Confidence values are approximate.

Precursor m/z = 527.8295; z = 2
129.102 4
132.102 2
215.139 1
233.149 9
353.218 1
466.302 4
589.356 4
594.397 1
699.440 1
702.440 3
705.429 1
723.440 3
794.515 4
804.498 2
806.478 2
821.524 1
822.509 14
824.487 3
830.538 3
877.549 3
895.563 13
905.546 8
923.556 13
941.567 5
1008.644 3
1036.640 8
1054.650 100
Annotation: 132.10 -> y1, 215.14 -> y2-18, 233.15 -> y2, 353.22 -> b3, 466.30 -> b4, 589.36 -> y5, 594.40 -> b5, 702.44 -> y6, 705.43 -> b6-18, 723.44 -> b6, 794.52 -> a7, 804.50 -> b7-18, 822.51 -> b7, 830.54 -> y7, 895.56 -> a8, 905.55 -> b8-18, 923.56 -> b8, 1054.65 -> parent
Proposed sequence: (-17.03)-QLKIKEVTL, probability 0.99
Modifications: cyclisation to pyroglutamate on the N-terminus; Elemental formula: C49H87N11O14; Calculated monoisotopic mass: 1053.6434 Da; Bond coverage: 7 of 8; Protein: Cell division control protein 6 homolog (CDC6, Q99741); Position in protein: 474-482; Measured neutral mass: 1053.644 Da; Order taken from the database: Q1-L2

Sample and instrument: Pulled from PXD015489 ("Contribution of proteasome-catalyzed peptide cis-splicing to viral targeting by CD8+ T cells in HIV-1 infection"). In terms of species, the sample is from Homo sapiens. Recorded for this sample: strain: C8166; material: T cell line cells; treatment: uninfected; extract: HLA class I-bound peptides (W6/32 immunoprecipitation). Digestion: none; peptides measured without protease treatment. Spectra were acquired on Orbitrap Fusion Lumos.